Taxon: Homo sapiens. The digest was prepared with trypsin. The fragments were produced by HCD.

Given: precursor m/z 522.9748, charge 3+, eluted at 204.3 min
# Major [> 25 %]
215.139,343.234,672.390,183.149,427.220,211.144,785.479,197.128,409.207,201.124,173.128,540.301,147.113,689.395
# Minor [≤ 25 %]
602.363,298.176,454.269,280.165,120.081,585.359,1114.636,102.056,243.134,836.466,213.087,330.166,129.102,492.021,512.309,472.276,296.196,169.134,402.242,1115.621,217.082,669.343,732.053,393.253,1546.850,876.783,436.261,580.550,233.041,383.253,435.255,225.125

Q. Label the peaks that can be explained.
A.
- 147.113: y1 +K
- 343.234: y3 +PV
- 472.276: y4 +E
- 585.359: y5 +L
- 672.390: y6 +S
- 785.479: y7 +L
- 1114.636: y10 +SEI
- 243.134: b2 +EI
- 540.301: b5 +PLS
- 669.343: b6 +E
- 129.102: y1-H2O
- 454.269: y4-H2O
- 225.125: b2-H2O
- 435.255: b4-H2O
- 102.056: a1
- 215.139: a2
- 512.309: a5
- 169.134: int PV-CO
- 173.128: int LS-CO
- 183.149: int IP-CO
- 197.128: int PV
- 201.124: int LS
- 211.144: int IP
- 217.082: int SE
- 280.165: int PLS-H2O
- 298.176: int PLS
- 330.166: int LSE
- 427.220: int PLSE

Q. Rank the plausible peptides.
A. EIPLSEILSLEPVK (99%)

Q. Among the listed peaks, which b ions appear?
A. b2, b5 and b6.

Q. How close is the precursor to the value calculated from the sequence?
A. The calculated value is m/z 522.9712, and the resulting error is +7.0 ppm.

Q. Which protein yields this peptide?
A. Serine/threonine-protein kinase D1 (PRKD1, Q15139), residues 465 to 478.